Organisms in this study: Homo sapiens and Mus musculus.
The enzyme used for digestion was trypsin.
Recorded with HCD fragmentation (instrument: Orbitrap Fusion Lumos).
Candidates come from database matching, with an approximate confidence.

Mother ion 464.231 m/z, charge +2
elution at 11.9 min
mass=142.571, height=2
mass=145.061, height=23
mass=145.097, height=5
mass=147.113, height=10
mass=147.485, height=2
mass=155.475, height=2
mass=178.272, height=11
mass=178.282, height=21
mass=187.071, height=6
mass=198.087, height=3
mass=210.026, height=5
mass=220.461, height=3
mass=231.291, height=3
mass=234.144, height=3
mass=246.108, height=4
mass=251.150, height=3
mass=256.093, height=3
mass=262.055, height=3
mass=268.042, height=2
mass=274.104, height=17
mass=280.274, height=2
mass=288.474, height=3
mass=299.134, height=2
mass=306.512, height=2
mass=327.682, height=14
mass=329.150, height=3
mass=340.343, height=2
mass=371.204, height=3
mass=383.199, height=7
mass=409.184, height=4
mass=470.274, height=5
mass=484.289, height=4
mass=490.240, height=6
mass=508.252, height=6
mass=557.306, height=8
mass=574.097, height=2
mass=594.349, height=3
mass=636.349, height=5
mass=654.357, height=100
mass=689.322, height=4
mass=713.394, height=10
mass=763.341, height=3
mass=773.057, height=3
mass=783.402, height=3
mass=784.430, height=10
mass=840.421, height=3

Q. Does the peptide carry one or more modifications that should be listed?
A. Nope.

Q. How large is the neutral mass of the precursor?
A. Take the m/z, subtract 1.00728, multiply what remains by 2, and you get 926.447 Da.

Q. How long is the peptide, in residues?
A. It contains 9 residues.

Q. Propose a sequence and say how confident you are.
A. SGEPSHSVK
ID confidence: high
Next best: none found

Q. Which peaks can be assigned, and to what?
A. b2 = 145.061 | y1 = 147.113 | int. GE = 187.071 | a3 = 246.108 | b3-H2O = 256.093 | b3 = 274.104 | y6(2+) = 327.682 | y7-H2O(2+) = 383.199 | int. PSHS = 409.184 | y4 = 470.274 | int. PSHSV = 508.252 | y5 = 557.306 | y6-H2O = 636.349 | y6 = 654.357 | b8-H2O = 763.341 | y7 = 783.402 | y8 = 840.421

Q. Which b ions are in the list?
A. b2 and b3.

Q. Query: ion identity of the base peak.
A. The peak at m/z 654.357 is the ion y6, which here means the last 6 residues (PSHSVK), charge 1+.

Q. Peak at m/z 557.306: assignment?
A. The ion at m/z 557.306 is y5, corresponding to the last 5 residues (SHSVK), charge 1+.